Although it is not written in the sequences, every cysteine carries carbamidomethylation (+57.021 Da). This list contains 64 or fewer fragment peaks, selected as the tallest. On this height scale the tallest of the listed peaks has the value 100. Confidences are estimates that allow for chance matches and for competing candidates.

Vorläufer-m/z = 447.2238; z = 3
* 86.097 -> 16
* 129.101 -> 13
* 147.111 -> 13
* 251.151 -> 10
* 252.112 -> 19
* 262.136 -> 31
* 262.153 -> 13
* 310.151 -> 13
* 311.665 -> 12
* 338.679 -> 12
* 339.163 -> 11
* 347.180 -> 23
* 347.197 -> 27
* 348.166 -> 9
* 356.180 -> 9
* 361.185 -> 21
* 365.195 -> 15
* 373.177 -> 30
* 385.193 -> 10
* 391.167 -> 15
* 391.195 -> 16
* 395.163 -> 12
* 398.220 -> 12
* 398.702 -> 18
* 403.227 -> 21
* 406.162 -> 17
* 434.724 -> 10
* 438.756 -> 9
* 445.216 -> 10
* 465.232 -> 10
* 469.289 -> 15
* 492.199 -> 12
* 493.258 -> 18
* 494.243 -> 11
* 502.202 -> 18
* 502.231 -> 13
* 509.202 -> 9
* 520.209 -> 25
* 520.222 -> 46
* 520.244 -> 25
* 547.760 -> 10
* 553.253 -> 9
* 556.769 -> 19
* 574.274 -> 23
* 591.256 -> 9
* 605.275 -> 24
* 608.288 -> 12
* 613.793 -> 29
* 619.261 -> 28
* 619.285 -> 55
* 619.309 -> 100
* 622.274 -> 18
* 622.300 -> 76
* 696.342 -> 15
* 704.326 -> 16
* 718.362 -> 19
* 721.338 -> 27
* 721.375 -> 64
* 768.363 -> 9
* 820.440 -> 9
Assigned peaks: [(147.111, "y1 +K"), (262.136, "y2 +D"), (520.222, "y4 +EE"), (619.285, "y5 +V"), (310.151, "y5^2+"), (718.362, "y6 +V"), (556.769, "y9^2+ +HQE"), (613.793, "y10^2+ +N"), (365.195, "b3 +LNH"), (493.258, "b4 +Q"), (622.300, "b5 +E"), (721.375, "b6 +V"), (361.185, "b6^2+"), (820.440, "b7 +V"), (129.101, "y1-18"), (373.177, "y3-18"), (547.760, "y9-18^2+"), (347.180, "b3-18"), (348.166, "b3-17"), (605.275, "b5-17"), (704.326, "b6-17"), (252.112, "internal NH"), (86.097, "immonium L/I")]
Best hit: LNHQEVVEEDK
Probability correct: 99%
Modified residues: none; Molecular formula: C56H90N16O22; Calculated monoisotopic mass: 1338.6416 Da; Cleavages seen: 9 of 10; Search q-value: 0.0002; From protein: Pre-mRNA-splicing factor SYF2 (SYF2, O95926); Protein positions: 50-60; Organism: Homo sapiens; Residues the ladder does not order: none

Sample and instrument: Sample origin: Homo sapiens. Shotgun proteome profiling of a human induced pluripotent stem cell line using a long monolithic silica C18 column without prefractionation. Replicate injections were measured to build a protein database; no experimental comparison is designed. Sample details: material: induced pluripotent stem cells; strain: 32R1-P32. The protein sample was treated with trypsin for digestion. The instrument in this experiment was TripleTOF 5600.